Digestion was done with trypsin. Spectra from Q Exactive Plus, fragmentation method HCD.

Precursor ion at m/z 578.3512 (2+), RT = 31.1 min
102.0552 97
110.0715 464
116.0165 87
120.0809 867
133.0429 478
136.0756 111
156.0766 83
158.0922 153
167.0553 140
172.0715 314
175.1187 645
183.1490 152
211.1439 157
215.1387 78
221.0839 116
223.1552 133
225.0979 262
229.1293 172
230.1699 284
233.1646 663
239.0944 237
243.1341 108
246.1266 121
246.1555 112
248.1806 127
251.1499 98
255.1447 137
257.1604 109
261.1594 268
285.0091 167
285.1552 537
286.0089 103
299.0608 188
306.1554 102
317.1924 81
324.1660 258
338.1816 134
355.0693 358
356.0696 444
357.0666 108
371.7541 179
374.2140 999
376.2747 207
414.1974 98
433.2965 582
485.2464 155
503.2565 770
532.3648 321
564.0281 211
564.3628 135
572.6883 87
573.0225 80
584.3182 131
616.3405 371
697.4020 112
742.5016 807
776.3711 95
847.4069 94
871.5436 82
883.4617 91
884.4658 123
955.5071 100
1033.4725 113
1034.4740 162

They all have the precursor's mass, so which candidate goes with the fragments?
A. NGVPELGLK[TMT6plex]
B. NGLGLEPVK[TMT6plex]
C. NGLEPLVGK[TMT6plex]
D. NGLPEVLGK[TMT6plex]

Candidate C: NGLEPLVGK[TMT6plex]. Matched fragment ions of the b and y series: 2 for A, 4 for B, 9 for C and 5 for D.

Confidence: high, 99%
Assignments: E immonium (102.06) | b2 (172.07) | whole tag (230.17) | a3 (257.16) | b3 (285.16) | y5++ (371.75) | y1 (376.27) | b4 (414.20) | y2 (433.30) | y3 (532.36) | y5 (742.50) | y6 (871.54)